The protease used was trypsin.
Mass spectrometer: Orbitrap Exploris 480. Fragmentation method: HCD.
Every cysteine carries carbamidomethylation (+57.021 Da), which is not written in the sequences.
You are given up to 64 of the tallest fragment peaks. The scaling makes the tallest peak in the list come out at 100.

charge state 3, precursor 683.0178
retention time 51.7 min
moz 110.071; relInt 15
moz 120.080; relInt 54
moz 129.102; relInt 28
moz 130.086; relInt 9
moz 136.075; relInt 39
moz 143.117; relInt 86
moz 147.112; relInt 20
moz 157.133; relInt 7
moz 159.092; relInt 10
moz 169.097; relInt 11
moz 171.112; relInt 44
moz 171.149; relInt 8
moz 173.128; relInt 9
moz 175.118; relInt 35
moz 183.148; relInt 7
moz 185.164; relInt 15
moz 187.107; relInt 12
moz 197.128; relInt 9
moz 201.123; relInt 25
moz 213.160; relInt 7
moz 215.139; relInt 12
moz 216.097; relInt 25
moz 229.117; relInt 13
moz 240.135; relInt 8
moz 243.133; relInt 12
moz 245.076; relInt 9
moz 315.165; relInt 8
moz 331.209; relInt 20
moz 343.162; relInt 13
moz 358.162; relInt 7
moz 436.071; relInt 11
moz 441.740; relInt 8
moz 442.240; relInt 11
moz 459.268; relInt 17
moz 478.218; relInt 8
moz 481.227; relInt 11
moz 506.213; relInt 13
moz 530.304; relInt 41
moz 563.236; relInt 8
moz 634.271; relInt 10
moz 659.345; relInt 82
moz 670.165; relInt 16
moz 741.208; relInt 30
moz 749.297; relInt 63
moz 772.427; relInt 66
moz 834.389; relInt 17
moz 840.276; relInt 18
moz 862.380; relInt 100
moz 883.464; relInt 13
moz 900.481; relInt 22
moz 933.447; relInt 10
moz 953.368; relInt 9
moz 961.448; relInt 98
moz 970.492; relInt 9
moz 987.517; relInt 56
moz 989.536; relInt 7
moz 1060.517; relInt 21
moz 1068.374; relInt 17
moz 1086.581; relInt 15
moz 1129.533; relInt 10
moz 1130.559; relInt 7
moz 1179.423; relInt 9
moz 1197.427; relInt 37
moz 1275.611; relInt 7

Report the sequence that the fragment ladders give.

For precursor m/z 683.0178 and charge 3+: neutral mass 2046.032 Da.

With water plus a proton (19.018) as the starting point, the y ladder from the C-terminus reads:
y1 175.118: +156.100 = R
y 331.209: +156.091 = a gap that could be R, or G + V
y 459.268: +128.059 = Q
y 530.304: +71.036 = A
y 659.345: +129.041 = E
y 772.427: +113.082 = L/I
y 900.481: +128.054 = Q
y 987.517: +87.036 = S
y 1086.581: +99.064 = V
From the end of the y ladder to the whole peptide (MH+): 960.46 = a gap (residues unknown)

b series, N-terminal end first, starting from the mass of a proton (1.007):
b 506.213: +505.206 = a gap (residues unknown)
b 563.236: +57.023 = G
b 634.271: +71.035 = A
b 749.297: +115.026 = D
b 862.380: +113.083 = L/I
b 961.448: +99.068 = V
b 1060.517: +99.069 = V
b 1275.611: +215.094 = a gap that could be N + T, or Q + S

These steps get as far as [gap 505.206]GADLVVSQLEAQ[gap 156.091]R, leaving the gaps open. L stands for leucine or isoleucine, which have the same mass.

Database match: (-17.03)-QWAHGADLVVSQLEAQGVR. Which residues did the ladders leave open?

Gap 505.206 -> (-17.03)-QWAH (505.207)
Gap 156.091 -> GV (156.090)
Total: 2046.028 Da calculated, 2046.032 Da from the precursor.

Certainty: almost certain, 99%
Peak identities:
mz,ion
110.071,immonium H
159.092,immonium W
169.097,internal VS-H2O
175.118,y1
185.164,internal LV-CO
187.107,internal VS
201.123,internal DL-CO
213.160,internal LV
215.139,internal LE-CO
216.097,internal SQ
229.117,internal DL
243.133,internal LE
315.165,internal VSQ
331.209,y3
441.740,y8-H2O++
442.240,y4-NH3
459.268,y4
478.218,a4
481.227,b9++
506.213,b4
530.304,y5
563.236,b5
634.271,b6
659.345,y6
749.297,b7
772.427,y7
834.389,a8
862.380,b8
883.464,y8-NH3
900.481,y8
933.447,a9
961.448,b9
970.492,y9-NH3
987.517,y9
1060.517,b10
1086.581,y10
1129.533,b11-H2O
1275.611,b12